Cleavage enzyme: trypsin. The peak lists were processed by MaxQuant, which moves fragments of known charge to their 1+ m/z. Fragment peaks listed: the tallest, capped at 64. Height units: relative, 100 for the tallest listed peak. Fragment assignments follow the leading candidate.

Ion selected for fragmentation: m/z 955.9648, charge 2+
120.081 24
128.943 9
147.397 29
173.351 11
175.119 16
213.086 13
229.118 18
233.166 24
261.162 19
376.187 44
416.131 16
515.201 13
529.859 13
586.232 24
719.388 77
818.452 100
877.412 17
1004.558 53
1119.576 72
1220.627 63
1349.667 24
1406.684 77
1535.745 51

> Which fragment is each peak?
175.12 y1 +R; 719.39 y7; 818.45 y8 +V; 1004.56 y10 +SV; 1119.58 y11 +D; 1220.63 y12 +T; 1349.67 y13 +E; 1406.68 y14 +G; 1535.75 y15 +E; 261.16 b2 +FL; 376.19 b3 +D; 233.17 a2; 229.12 LD internal; 120.08 immonium F

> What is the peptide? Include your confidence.
#1 FLDEGETDSVVGAMAITR - 0.99

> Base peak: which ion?
m/z 818.452 corresponds to y8, i.e. the last 8 residues (VGAMAITR), charge 1+.

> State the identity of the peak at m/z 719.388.
The ion y7 gives the peak at m/z 719.388; it corresponds to the last 7 residues (GAMAITR), charge 1+.

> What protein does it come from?
Uncharacterized protein LOC113495565 isoform X1 (LOC113495565, A0A7E5VPN9, Trichoplusia ni), residues 767 to 784.

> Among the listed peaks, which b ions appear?
b2 and b3.